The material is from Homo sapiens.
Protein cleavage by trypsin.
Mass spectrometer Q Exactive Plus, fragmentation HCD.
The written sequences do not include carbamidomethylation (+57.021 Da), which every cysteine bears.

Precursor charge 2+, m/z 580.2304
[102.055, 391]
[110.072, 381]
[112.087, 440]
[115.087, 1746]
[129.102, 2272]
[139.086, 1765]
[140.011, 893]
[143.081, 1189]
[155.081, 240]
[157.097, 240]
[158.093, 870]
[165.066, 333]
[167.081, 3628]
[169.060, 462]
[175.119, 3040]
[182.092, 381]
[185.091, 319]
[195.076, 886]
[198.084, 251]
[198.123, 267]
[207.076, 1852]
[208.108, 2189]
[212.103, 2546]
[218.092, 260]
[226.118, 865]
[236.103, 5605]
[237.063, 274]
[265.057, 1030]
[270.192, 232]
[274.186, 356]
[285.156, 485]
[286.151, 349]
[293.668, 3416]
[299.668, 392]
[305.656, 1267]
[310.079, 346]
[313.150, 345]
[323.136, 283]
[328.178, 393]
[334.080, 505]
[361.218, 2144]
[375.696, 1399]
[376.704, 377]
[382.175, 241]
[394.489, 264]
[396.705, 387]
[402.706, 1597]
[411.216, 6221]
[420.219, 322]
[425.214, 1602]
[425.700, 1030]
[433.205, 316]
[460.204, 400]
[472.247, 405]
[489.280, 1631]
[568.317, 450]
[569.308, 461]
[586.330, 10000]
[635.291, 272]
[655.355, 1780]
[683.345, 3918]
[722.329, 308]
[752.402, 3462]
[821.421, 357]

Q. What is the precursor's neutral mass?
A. 1158.446 Da = 2 × (m/z − 1.00728).

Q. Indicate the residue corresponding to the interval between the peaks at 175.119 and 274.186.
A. The observed gap, 99.067, agrees with the residue mass of valine (V), 99.068.

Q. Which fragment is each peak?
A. imm(R-NH3) (112.087), a2 (115.087), b2 (143.081), y1-NH3 (158.093), y1 (175.119), internal PQ-CO (198.123), b3-H3PO4 (212.103), internal PQ (226.118), internal S[+79.9663]P-CO (237.063), internal S[+79.9663]P (265.057), y2 (274.186), y5-NH3(2+) (285.156), y5(2+) (293.668), b3 (310.079), internal PQS (313.150), y6-H3PO4(2+) (328.178), y3 (361.218), y7-H3PO4(2+) (376.704), y8-H3PO4(2+) (460.204), y4-NH3 (472.247), y4 (489.280), y5-H2O (568.317), y5-NH3 (569.308), y5 (586.330), y6-H3PO4 (655.355), y7-H3PO4 (752.402)

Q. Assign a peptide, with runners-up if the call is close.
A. AAS[+79.9663]PS[+79.9663]PQSVR
Estimated probability: 0.99